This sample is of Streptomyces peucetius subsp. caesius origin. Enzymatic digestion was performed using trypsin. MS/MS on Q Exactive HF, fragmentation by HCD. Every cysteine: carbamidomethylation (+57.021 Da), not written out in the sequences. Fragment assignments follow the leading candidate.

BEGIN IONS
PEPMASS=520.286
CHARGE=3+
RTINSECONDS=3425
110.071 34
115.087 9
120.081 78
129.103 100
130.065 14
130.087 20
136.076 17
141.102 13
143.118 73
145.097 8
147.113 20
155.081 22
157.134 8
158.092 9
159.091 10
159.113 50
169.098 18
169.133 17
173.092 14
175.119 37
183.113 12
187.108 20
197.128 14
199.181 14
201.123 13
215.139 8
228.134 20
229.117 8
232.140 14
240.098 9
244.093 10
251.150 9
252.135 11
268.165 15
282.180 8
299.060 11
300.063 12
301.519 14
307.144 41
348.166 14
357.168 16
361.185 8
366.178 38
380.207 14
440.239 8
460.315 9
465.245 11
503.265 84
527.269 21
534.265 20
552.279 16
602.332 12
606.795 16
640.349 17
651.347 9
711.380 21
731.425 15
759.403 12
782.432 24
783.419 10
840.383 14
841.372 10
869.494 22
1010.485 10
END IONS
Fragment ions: 147.11 y1 +K | 307.14 y2 +C | 503.27 y4 +PV | 252.14 y4++ | 602.33 y5 +V | 869.49 y8 +PGL | 187.11 b2 +SV | 129.10 y1-H2O | 130.09 y1-NH3 | 169.10 b2-H2O | 282.18 b3-H2O | 159.11 a2 | 268.17 internal PGL | 120.08 immonium F
First choice: SVIDQFPGLVPVCK, probability 0.90
Molecular formula: C71H115N17O20S
Calculated mass: 1557.8225 Da
Explained intensity: 39%
Cleavages seen: 6 of 13
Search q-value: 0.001
Precursor neutral mass: 1557.836 Da